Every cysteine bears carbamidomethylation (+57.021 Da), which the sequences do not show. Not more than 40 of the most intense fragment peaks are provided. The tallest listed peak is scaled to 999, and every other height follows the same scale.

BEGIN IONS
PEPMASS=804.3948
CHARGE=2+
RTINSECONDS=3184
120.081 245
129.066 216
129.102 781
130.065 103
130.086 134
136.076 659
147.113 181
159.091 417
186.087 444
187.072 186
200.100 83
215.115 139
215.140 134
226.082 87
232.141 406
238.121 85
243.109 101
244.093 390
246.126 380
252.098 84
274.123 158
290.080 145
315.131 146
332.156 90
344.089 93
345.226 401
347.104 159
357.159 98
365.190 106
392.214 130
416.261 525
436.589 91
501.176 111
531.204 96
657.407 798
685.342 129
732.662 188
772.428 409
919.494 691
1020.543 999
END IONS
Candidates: unidentified
Measured neutral mass: 1606.775 Da

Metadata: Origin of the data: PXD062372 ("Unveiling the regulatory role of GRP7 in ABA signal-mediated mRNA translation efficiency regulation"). The analysed material came from Arabidopsis thaliana. Conditions of this sample: material: seedlings, 3 days old; strain: Col-0; genotype: pACTIN2::FLAG-eL18y transgenic; extract: anti-FLAG immunoprecipitate; method: in-gel digest, nanoLC-MS/MS Q Exactive. Digestion: trypsin. Tandem mass spectra were obtained by HCD.